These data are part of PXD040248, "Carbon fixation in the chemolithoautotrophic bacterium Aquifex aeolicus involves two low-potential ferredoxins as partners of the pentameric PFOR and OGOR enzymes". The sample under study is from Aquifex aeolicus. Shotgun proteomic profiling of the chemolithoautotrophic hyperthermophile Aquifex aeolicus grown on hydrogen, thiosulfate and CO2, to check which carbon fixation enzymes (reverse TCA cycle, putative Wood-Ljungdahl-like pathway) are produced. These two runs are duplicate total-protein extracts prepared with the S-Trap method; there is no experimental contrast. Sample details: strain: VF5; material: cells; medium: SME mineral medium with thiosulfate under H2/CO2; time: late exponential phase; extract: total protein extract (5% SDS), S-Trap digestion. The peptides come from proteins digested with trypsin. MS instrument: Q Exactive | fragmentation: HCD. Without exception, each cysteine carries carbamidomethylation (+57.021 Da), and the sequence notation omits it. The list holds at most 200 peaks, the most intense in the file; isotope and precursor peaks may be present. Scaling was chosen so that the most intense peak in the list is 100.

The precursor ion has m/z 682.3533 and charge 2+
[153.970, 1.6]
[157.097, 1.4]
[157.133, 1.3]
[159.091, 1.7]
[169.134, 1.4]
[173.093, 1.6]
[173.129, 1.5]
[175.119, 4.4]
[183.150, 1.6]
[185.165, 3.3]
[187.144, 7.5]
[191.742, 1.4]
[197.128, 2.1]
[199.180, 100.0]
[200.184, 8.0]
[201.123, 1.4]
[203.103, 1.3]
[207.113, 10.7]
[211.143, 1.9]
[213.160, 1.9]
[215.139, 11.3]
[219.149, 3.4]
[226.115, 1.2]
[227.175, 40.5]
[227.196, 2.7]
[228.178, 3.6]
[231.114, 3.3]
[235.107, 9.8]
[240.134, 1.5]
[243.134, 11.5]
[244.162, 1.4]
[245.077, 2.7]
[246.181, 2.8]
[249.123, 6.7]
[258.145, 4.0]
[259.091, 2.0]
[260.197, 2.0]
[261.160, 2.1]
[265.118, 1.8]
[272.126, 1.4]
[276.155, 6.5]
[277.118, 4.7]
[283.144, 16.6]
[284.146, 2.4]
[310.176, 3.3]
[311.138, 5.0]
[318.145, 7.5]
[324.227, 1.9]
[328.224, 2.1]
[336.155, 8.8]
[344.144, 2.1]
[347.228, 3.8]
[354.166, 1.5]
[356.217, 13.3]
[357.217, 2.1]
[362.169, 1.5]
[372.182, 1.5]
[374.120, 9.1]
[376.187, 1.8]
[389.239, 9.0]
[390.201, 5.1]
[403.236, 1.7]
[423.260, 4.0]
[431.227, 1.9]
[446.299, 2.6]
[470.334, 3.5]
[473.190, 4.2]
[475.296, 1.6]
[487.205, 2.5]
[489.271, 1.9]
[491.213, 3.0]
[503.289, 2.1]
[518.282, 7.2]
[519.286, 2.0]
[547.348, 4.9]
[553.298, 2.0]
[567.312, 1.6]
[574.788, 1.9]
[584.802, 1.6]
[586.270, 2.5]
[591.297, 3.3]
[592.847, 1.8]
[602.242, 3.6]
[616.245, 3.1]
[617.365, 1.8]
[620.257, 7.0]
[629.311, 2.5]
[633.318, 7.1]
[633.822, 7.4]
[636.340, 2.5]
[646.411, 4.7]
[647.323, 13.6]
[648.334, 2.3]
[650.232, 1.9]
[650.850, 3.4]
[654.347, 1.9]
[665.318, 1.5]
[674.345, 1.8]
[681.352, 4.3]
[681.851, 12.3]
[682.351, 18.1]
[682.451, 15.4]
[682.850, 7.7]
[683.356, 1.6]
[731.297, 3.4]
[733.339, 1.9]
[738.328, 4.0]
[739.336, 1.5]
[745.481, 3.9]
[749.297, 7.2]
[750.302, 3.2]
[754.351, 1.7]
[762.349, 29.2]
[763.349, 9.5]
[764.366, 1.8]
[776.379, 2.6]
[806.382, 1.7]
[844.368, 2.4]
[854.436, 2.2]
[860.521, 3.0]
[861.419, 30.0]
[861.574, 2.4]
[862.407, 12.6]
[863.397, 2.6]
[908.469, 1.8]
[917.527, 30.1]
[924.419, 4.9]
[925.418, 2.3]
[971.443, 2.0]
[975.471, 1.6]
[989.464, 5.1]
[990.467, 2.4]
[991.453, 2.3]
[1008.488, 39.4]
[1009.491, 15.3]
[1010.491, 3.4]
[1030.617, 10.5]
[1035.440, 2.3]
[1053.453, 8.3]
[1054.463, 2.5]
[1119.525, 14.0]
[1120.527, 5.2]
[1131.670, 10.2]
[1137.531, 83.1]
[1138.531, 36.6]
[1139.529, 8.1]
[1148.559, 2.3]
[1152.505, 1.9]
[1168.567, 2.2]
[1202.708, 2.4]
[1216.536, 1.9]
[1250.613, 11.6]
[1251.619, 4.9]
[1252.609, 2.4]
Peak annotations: 199.180 = a2 | 200.184 = a2 isotope | 215.139 = internal IE-CO | 227.175 = b2 | 228.178 = b2 isotope | 243.134 = internal IE | 245.077 = internal DE | 249.123 = internal EF-CO | 258.145 = y2-H2O | 259.091 = internal EE | 276.155 = y2 | 277.118 = internal EF | 328.224 = a3 | 344.144 = internal VDE | 356.217 = b3 | 357.217 = b3 isotope | 362.169 = internal FVD | 374.120 = internal DEE | 376.187 = internal EFV | 389.239 = y3 | 390.201 = internal IEF | 473.190 = internal VDEE | 487.205 = internal DEEI | 489.271 = internal IEFV | 491.213 = internal EFVD | 503.289 = b4 | 518.282 = y4 | 519.286 = y4 isotope | 629.311 = y5-H2O | 647.323 = y5 | 682.351 = parent(2+) | 682.850 = parent(2+) isotope | 683.356 = parent(2+) 2nd isotope | 762.349 = y6 | 763.349 = y6 isotope | 861.419 = y7 | 975.471 = b8 | 991.453 = y8-NH3 | 1008.488 = y8 | 1009.491 = y8 isotope | 1010.491 = y8 2nd isotope | 1119.525 = y9-H2O | 1120.527 = y9-H2O isotope | 1137.531 = y9 | 1138.531 = y9 isotope | 1139.529 = y9 2nd isotope | 1250.613 = y10 | 1251.619 = y10 isotope
Sequence: IIEFVDEEIEK - high
Chemical formula: C62H98N12O22
Share of listed intensity explained: 60%
Backbone bonds with an ion: 9 of 10
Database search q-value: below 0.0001
From protein: Ferric uptake regulation protein (furR2, O67412)
Taxon: Aquifex aeolicus
Precursor neutral mass: 1362.692 Da
Order not fixed by the main ion series: E10-K11
Probably co-isolated: FYEWM(+15.99)TDEVK, 2+, precursor 682.30. Ions: 246.181 = y2 | 311.138 = b2 | 591.297 = y5 | 738.328 = y6 | 924.419 = y7 | 1053.453 = y8